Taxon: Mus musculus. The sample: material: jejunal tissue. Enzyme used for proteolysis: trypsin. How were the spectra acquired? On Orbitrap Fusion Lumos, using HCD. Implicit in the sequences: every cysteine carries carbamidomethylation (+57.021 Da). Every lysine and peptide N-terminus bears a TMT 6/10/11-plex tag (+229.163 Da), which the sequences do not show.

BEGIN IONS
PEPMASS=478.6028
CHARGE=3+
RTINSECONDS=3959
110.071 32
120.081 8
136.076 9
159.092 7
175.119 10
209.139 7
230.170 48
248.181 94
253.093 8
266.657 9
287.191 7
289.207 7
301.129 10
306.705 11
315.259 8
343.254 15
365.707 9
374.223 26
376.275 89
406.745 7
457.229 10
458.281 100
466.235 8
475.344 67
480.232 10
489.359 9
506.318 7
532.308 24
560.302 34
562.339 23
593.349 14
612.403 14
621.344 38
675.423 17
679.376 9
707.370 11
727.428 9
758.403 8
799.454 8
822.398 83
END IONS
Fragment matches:
y1+ +K	376.275
y2+ +V	475.344
y3+ +H	612.403
y3++	306.705
y4+ +D	727.428
b1+ +G	287.191
b2+ +S	374.223
b3+ +W	560.302
b4+ +F	707.370
b5+ +D	822.398
b6++ +H	480.232
a3+	532.308
a4+	679.376
int(DH)	253.093
imm(H)	110.071
imm(F)	120.081
imm(W)	159.092
tag ion	230.170
Best hit: GSWFDHVK (confident)
Molecular formula: C62[13C]8H102N14[15N]2O16 | Matched intensity: 54% | Bonds covered: 7 of 7 | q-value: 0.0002 | Residues the ladder does not order: none